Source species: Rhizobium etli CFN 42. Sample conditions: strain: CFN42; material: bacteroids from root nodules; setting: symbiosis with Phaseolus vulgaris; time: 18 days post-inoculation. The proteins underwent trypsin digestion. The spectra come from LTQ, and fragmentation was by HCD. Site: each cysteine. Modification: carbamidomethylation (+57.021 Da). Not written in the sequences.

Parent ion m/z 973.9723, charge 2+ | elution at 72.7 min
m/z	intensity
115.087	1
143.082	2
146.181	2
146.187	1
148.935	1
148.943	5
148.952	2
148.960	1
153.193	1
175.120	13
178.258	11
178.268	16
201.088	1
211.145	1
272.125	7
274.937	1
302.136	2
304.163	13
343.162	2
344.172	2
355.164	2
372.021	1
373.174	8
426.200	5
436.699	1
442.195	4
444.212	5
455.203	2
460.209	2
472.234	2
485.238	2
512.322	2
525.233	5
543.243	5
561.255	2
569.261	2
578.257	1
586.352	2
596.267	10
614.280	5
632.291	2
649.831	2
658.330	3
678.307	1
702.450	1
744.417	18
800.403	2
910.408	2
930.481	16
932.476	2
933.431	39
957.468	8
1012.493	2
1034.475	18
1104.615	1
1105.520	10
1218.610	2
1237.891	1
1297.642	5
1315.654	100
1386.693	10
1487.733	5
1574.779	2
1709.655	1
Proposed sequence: AAETSTAPLATPGTSATDER
Reliability: very high, 99%
Alternatives: none
Modified residues: none
Monoisotopic mass: 1945.9229 Da
Precursor error: +3.7 ppm
Explained intensity: 66%
Cleavages seen: 13 of 19
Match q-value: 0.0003
Order not fixed by the main ion series: P12-T14, S15-D18
Peak identities:
- y1, 175.12
- y2, 304.16
- y6, 678.31
- y9, 933.43
- y10, 1034.48
- y11, 1105.52
- y12, 1218.61
- y13, 1315.65
- y13++, 658.33
- y14, 1386.69
- y15, 1487.73
- y16, 1574.78
- b2, 143.08
- b3, 272.13
- b4, 373.17
- b5, 460.21
- b6, 561.26
- b7, 632.29
- y13-H2O, 1297.64
- b4-H2O, 355.16
- b5-H2O, 442.20
- b6-H2O, 543.24
- b7-H2O, 614.28
- a2, 115.09
- int(AE), 201.09
- int(PL), 211.15
- int(AET), 302.14
- int(PGTS), 343.16